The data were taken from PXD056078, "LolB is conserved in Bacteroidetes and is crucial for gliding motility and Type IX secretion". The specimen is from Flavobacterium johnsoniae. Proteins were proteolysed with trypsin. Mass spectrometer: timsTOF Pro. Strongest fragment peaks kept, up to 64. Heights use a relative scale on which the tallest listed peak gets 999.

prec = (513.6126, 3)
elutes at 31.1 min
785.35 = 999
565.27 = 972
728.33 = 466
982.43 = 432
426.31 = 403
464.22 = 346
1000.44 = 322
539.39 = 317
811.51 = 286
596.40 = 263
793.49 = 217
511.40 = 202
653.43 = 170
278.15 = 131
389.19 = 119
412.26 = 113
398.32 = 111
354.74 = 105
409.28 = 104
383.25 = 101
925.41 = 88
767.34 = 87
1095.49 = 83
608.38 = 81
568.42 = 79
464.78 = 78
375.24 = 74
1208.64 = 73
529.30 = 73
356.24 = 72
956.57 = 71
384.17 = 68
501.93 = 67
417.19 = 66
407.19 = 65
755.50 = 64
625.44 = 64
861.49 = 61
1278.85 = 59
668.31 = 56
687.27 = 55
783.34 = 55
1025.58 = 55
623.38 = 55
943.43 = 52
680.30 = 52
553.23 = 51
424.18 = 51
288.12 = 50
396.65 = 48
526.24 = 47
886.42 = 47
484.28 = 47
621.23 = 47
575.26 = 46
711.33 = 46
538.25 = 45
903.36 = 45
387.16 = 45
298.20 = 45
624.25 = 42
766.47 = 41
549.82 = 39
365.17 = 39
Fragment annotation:
y2: 278.15
y3: 407.19
y4: 464.22
y5: 565.27
y6: 728.33
y7: 785.35
y9: 943.43
y10: 1000.44
b4: 426.31
b5: 539.39
b7: 653.43
b9: 811.51
y3-H2O: 389.19
y7-H2O: 767.34
y7-H2O 2+: 384.17
y9-H2O: 925.41
y10-H2O: 982.43
b4-NH3: 409.28
b9-H2O: 793.49
b10-H2O: 956.57
b11-H2O 2+: 529.30
a5: 511.40
a7: 625.44
TGE internal: 288.12
Likeliest peptide: KIALIGGTGYTGEMK
Conf.: 99%
PTMs: none | Monoisotopic mass: 1537.8174 Da | Precursor error: -0.9 ppm | Matched intensity: 70% | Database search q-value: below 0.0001 | Protein match: Phosphoenolpyruvate carboxykinase (ATP) (pckA, A5FK68) | Species: Flavobacterium johnsoniae | Measured neutral mass: 1537.816 Da | Order not fixed by the main ion series: K1-L4, M14-K15